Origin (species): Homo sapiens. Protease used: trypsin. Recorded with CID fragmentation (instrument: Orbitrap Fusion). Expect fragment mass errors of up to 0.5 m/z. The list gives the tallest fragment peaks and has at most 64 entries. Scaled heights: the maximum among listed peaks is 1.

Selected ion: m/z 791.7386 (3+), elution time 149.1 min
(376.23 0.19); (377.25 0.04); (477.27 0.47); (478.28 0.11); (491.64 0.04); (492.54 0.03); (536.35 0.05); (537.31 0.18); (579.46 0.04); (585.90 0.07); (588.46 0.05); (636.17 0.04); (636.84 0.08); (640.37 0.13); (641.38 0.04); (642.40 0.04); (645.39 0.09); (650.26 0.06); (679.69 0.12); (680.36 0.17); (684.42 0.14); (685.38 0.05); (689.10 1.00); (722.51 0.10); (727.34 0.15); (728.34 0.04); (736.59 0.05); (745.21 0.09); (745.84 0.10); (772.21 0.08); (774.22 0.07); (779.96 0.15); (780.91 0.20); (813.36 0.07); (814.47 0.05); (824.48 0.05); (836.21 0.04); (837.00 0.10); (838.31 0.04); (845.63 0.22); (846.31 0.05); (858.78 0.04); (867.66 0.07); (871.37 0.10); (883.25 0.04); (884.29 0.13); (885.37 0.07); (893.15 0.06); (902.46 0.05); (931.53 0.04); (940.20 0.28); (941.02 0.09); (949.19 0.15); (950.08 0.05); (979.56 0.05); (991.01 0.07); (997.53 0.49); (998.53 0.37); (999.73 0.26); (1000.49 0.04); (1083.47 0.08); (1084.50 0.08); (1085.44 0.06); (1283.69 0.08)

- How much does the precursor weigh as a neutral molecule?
  2372.194 Da, obtained as 3 × (m/z − 1.00728).

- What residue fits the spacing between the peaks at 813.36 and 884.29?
  The spacing comes out at 70.93. That corresponds to alanine (A), residue mass 71.04.

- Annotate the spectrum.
  376.23: y1, 477.27: y2, 640.37: y3, 727.34: y4, 645.39: y9++, 689.10: y10++, 745.84: y11++, 780.91: y12++, 845.63: y13++, 684.42: b6, 813.36: b7, 884.29: b8, 997.53: b9, 949.19: b17++, 838.31: y5-H2O, 979.56: b9-H2O, 377.25: y1 isotope, 478.28: y2 isotope, 641.38: y3 isotope, 685.38: b6 isotope, 728.34: y4 isotope, 885.37: b8 isotope, 998.53: b9 isotope

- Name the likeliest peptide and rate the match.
  VTEQLIEAISNGDFESYTK(+229.16)
Probability correct: 99%
Alternatives: none

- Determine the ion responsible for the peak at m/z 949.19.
  You are looking at b17++ at m/z 949.19, which corresponds to the first 17 residues (VTEQLIEAISNGDFESY), charge 2+.

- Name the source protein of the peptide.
  Calcium/calmodulin-dependent protein kinase type II subunit alpha (CAMK2A, Q9UQM7), residues 353 to 371.

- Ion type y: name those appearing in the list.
  y1, y2, y3, y4, y9, y10, y11, y12 and y13.